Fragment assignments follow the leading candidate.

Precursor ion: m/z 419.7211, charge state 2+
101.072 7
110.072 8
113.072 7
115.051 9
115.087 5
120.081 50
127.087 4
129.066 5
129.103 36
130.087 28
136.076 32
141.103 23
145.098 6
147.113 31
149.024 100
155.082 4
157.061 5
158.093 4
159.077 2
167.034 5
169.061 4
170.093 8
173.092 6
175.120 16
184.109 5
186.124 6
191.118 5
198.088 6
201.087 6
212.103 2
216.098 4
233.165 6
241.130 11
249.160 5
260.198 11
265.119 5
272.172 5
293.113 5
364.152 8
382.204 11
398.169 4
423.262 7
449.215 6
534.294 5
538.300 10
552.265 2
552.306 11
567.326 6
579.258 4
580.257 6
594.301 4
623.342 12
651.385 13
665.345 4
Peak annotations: y1+ (147.113) | y2+ (260.198) | y3+ (423.262) | y4+ (552.306) | y5+ (623.342) | b2+ (115.051) | b3+ (216.098) | y1-H2O+ (129.103) | y1-NH3+ (130.087) | y4-H2O+ (534.294) | y7-H2O++ (382.204) | b3-H2O+ (198.088) | b5-H2O+ (398.169) | int(AEY) (364.152) | imm(Y) (136.076)
First choice: GGTAEYLK (99%)
Formula: C37H59N9O13
Mass error: +5.3 ppm
Cleavages seen: 6 of 7
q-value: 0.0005
Order taken from the database: none

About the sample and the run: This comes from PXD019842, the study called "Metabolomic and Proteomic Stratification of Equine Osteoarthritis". Origin (species): Equus caballus. Recorded for this sample: material: synovial fluid; extract: ProteoMiner depleted. Protein cleavage by trypsin. Measurements were performed with Q Exactive as the instrument.